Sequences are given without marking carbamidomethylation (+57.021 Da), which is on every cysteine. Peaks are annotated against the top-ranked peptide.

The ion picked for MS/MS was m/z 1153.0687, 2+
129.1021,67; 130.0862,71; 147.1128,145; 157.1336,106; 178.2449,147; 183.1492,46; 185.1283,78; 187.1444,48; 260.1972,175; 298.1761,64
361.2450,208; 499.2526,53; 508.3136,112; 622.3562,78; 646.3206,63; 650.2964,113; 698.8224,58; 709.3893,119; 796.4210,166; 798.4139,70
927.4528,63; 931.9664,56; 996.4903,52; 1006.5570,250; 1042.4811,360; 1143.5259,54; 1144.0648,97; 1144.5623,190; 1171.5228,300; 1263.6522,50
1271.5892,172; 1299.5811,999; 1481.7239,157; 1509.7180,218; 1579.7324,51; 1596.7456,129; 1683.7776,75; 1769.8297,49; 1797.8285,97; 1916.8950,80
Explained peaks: 129.10 [y1-18]; 130.09 [y1-17]; 147.11 [y1]; 157.13 [a2]; 185.13 [b2]; 260.20 [y2]; 298.18 [int PLS]; 361.25 [y3]; 499.25 [int PLSSN]; 508.31 [y4]; 622.36 [y5]; 646.32 [int PLSSNF]; 650.30 [b11(2+)]; 698.82 [b12(2+)]; 709.39 [y6]; 796.42 [y7]; 798.41 [b7]; 927.45 [b8]; 931.97 [y16(2+)]; 996.49 [y17(2+)]; 1006.56 [y9]; 1042.48 [b9]; 1143.53 [a10]; 1144.06 [parent-18(2+)]; 1144.56 [parent-17(2+)]; 1171.52 [b10]; 1263.65 [y11]; 1271.59 [a11]; 1299.58 [b11]; 1481.72 [a13]; 1509.72 [b13]; 1579.73 [b14-17]; 1596.75 [b14]; 1683.78 [b15]; 1769.83 [a16]; 1797.83 [b16]
Proposed peptide: AIEEQAREDEQPLSSNFTLK [99%]
Molecular formula: C98H157N27O37
Mass error: -0.2 ppm
Intensity explained: 94%
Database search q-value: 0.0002
Peptide ends: one end was not made by the enzyme

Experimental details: Organism(s): Prevotella intermedia ATCC 25611 = DSM 20706. Sample conditions: strain: ATCC 25611. Enzyme used for proteolysis: trypsin. Analysis was carried out on Orbitrap Fusion Lumos.